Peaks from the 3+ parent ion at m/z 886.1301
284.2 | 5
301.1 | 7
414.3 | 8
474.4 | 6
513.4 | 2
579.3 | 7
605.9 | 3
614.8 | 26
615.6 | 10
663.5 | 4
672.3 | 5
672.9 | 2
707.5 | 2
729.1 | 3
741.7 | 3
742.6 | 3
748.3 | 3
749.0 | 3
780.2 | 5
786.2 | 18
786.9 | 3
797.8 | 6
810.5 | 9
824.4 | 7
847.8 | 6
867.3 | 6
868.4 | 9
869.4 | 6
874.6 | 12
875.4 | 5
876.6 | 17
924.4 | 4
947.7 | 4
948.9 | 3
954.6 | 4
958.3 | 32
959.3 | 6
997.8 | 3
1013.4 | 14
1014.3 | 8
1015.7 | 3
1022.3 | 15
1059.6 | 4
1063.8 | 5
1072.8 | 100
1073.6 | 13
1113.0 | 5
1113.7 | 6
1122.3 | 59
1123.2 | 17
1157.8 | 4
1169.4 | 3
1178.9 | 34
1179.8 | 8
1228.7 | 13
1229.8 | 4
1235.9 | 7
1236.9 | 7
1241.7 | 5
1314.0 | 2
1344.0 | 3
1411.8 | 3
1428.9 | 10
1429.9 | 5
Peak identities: 284.2 b2-NH3; 301.1 b2; 414.3 b3; 474.4 y7 2+; 513.4 b4; 614.8 y10 2+; 729.1 y12 2+; 786.2 y20 3+; 810.5 y6; 876.6 y15 2+; 947.7 y7; 958.3 y16 2+; 997.8 b17 2+; 1013.4 y17-H2O 2+ or y17-NH3 2+; 1022.3 y17 2+; 1072.8 y18 2+; 1122.3 y19 2+; 1157.8 y9; 1178.9 y20 2+; 1228.7 y10; 1229.8 y10 isotope; 1235.9 y21 2+; 1344.0 y11; 1428.9 b12; 1429.9 b12 isotope
Peptide matches:
1) WNIVTQYGTHIDAPIHFVENK(+8)R(+10) [0.99]
Mods: a heavy SILAC label on K21 and a heavy SILAC label on R22 | Elemental formula: C109[13C]12H180N28[15N]6O33 | Error: +0.3 ppm | Share of listed intensity explained: 65% | Taxon: Staphylococcus aureus | Measured neutral mass: 2655.368 Da

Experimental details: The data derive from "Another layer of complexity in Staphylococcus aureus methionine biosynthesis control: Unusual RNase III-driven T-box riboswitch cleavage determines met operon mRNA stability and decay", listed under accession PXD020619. This sample is of Staphylococcus aureus subsp. aureus str. Newman origin. Sample conditions: strain: Newman; material: cells; medium: chemically defined medium without methionine; treatment: methionine addition after methionine deprivation; dose: 10 mM methionine. The digest was prepared with trypsin. The fragment scans are low resolution (about ±0.5 m/z).